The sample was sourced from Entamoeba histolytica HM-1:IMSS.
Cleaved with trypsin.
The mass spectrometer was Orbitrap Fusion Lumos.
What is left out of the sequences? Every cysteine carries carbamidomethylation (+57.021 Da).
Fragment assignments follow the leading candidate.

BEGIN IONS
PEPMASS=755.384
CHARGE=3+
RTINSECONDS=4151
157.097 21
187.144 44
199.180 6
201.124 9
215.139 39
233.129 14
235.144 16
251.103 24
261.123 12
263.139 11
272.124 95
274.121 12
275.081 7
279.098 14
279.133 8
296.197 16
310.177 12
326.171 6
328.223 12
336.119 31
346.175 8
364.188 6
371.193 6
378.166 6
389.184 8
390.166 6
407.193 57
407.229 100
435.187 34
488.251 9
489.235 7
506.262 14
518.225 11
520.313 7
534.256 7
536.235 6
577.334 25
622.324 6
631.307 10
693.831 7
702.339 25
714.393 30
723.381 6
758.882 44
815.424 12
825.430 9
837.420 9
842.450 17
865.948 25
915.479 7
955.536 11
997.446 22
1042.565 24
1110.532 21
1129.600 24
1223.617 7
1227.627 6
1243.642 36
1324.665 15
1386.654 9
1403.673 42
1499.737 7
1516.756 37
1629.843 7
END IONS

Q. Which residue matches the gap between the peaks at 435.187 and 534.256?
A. A gap of 99.069 fits valine (V), residue mass 99.068.

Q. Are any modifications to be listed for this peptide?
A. No.

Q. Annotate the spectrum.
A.
y2: 310.177
y3: 407.229
y4: 520.313
y5: 577.334
y6: 714.393
y7: 842.450
y8: 955.536
y9: 1042.565
y10: 1129.600
y11: 1243.642
y11^2: 622.324
y12: 1403.673
y12^2: 702.339
y13: 1516.756
y13^2: 758.882
y14: 1629.843
y14^2: 815.424
y15^2: 865.948
y16^2: 915.479
b2: 157.097
b3: 272.124
b4: 435.187
b5: 534.256
y7-NH3: 825.430
y12-NH3: 1386.654
y12-NH3^2: 693.831
y13-NH3: 1499.737
a4: 407.193
a5: 506.262
int. TI-CO: 187.144
int. VT: 201.124
int. TI: 215.139
int. PY-CO: 233.129
int. YV-CO: 235.144
int. DY-CO: 251.103
int. PY: 261.123
int. YV: 263.139
int. LC: 274.121
int. CN: 275.081
int. DY: 279.098
int. TIL: 328.223
int. GDY: 336.119
int. YVT-H2O: 346.175
int. YVT: 364.188
int. DYV: 378.166
int. TILC: 488.251

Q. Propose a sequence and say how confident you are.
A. VGDYVTILCNSSIQHGLPYK
Estimated confidence: 99%

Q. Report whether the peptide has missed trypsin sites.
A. Missed sites: 0.

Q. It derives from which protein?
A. Large ribosomal subunit protein eL21 (RPL21, P38653), residues 36 to 55 (shared; other genes: 1).